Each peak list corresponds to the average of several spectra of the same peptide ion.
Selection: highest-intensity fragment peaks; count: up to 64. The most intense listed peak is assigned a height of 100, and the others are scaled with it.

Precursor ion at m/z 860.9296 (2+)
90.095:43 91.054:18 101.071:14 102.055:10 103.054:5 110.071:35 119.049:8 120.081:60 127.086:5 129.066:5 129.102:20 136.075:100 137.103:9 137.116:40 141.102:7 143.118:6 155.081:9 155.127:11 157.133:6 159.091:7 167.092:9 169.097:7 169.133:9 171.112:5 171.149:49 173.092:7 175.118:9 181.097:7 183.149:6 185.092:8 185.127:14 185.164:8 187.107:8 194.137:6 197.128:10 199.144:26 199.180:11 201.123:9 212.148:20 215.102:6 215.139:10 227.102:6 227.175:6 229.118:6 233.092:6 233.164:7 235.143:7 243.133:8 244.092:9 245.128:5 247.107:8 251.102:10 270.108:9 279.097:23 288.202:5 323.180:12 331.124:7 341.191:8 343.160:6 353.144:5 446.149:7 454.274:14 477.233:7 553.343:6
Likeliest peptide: VVYDVFDSNEVLEGK[+8.0142]
Assignment confidence: 99%
Other possibilities: none found
Mods: a heavy SILAC label on K15; Formula: C71[13C]6H117N15[15N]2O27; Share of listed intensity explained: 46%; From protein: Putrescine-binding periplasmic protein PotF (potF, P31133); Location: 57-71; Order not shown by the fragments: Y3-D4, V5-E10
Annotation:
Imm-Y: 136.075
Imm-F: 120.081
a2+: 171.149
y1-H2O+: 137.116
b2+: 199.144
y2+: 212.148
y4+: 454.274
y3-H2O+: 323.180
y1+: 155.127
Imm-E: 102.055
y3+: 341.191
b4+: 477.233
DSNE internal: 446.149
SNE internal: 331.124
NEV internal: 343.160
y5+: 553.343
y2-H2O+: 194.137

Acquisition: The biological source of the sample is Escherichia coli. Tandem mass spectra were obtained by HCD.